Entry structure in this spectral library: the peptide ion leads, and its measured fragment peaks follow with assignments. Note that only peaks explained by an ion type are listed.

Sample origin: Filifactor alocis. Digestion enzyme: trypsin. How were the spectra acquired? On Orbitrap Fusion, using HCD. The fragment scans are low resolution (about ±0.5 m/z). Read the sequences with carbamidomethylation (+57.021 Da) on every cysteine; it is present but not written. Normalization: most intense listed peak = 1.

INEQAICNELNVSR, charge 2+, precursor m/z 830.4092
- 228.13|0.23 b2
- 244.11|0.11 y2-H2O
- 262.18|0.23 y2
- 329.15|0.16 a3
- 340.16|0.09 b3-NH3
- 357.11|0.18 b3
- 361.15|0.22 y3
- 475.25|0.19 y4
- 485.16|0.08 b4
- 528.20|0.10 a5
- 539.09|0.10 b5-NH3
- 556.17|0.29 b5
- 588.24|0.21 y5
- 589.21|0.07 y5 M+1
- 643.42|0.07 y11-H2O²⁺
- 652.27|0.10 b6-NH3
- 717.25|0.16 y6
- 821.32|0.12 parent-H2O²⁺
- 991.33|1.00 y8
- 992.31|0.38 y8 M+1
- 1104.32|0.60 y9
- 1105.45|0.33 y9 M+1
- 1175.45|0.55 y10
- 1176.55|0.21 y10 M+1
- 1303.53|0.15 y11
- 1432.58|0.08 y12
Match confidence: secure

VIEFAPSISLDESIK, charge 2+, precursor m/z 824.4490
- 185.13|0.30 a2
- 213.06|0.20 b2
- 243.03|0.04 y2-NH3
- 342.15|0.12 b3
- 461.21|0.08 a4
- 476.25|0.04 y4
- 489.16|0.09 b4
- 532.29|0.05 a5
- 544.81|0.15 y10²⁺
- 560.36|0.08 b5
- 591.29|0.09 y5
- 791.20|0.21 y7
- 904.50|0.06 y8
- 991.48|0.05 y9
- 1088.42|1.00 y10
- 1089.41|0.48 y10 M+1
- 1159.46|0.20 y11
- 1160.53|0.13 y11 M+1
- 1306.59|0.14 y12
- 1307.63|0.08 y12 M+1
- 1435.55|0.09 y13
- 1436.56|0.08 y13 M+1
Match confidence: secure

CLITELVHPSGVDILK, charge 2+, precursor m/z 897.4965
- 147.02|0.12 y1
- 246.12|0.36 a2
- 260.08|0.13 y2
- 274.07|0.45 b2
- 373.21|0.22 y3
- 387.16|0.12 b3
- 599.21|0.12 b5-H2O
- 617.36|0.23 b5
- 704.51|0.17 y13²⁺
- 828.43|1.00 y8
- 888.76|0.11 parent-H2O²⁺
- 947.48|0.22 y9-H2O
- 965.43|0.62 y9
- 966.43|0.82 b8
- 967.41|0.15 b8 M+1
- 1064.44|0.22 y10
- 1177.60|0.23 y11
- 1178.55|0.09 y11 M+1
- 1306.75|0.16 y12
- 1307.66|0.14 y12 M+1
- 1407.78|0.16 y13
- 1421.60|0.13 b13
- 1520.69|0.14 y14
- 1534.60|0.10 b14
Match confidence: secure

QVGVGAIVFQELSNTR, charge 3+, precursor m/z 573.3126
- 175.03|0.11 y1
- 258.10|0.25 y2-H2O
- 276.12|0.49 y2
- 362.58|0.11 b8²⁺
- 384.12|0.10 b4
- 390.29|0.23 y3
- 424.16|0.26 b5-NH3 or y7²⁺
- 460.17|0.15 y4-NH3
- 477.16|0.87 y4
- 478.14|0.24 y4 M+1
- 494.24|0.20 b6-H2O
- 512.19|0.42 b6
- 590.31|0.86 y5
- 591.34|0.19 y5 M+1
- 625.36|0.67 b7
- 626.34|0.20 b7 M+1
- 719.28|1.00 y6
- 720.37|0.40 y6 M+1
- 724.35|0.41 b8
- 725.34|0.16 b8 M+1
- 830.35|0.34 y7-NH3
- 831.26|0.23 y7-NH3 M+1
- 847.36|0.97 y7
- 848.37|0.29 y7 M+1
- 994.29|0.72 y8
- 995.38|0.32 y8 M+1
Match confidence: secure